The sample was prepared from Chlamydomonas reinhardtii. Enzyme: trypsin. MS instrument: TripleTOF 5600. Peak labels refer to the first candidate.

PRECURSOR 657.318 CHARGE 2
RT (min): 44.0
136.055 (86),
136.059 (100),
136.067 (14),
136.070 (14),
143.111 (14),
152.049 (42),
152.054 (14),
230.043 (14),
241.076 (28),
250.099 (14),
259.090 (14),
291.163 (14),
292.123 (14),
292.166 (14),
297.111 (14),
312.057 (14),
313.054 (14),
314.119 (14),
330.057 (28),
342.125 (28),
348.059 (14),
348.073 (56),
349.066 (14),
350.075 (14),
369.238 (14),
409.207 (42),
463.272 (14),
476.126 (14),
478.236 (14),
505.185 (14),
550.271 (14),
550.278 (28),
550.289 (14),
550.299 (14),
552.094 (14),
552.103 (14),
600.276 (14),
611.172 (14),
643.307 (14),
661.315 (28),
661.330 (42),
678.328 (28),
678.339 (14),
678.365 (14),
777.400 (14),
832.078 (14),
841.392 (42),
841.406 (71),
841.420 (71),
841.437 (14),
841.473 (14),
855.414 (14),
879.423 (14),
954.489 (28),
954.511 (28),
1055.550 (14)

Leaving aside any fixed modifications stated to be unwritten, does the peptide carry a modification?
None to report.

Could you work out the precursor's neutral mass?
1312.621 Da, found by subtracting 1.00728 from the m/z and multiplying the difference by 2.

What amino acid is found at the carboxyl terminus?
It is lysine (K).

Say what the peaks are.
291.16 = y3 +SGK; 550.28 = y6 +STA; 678.34 = y7 +Q; 841.41 = y8 +Y; 954.49 = y9 +L; 1055.55 = y10 +T; 259.09 = b2 +EE; 661.32 = y7-NH3; 342.13 = b3-H2O

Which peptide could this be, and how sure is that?
  EETLYQSTASGK (prob. 0.99)

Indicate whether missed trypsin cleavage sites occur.
No missed sites.

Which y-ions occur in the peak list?
y3, y6, y7, y8, y9 and y10.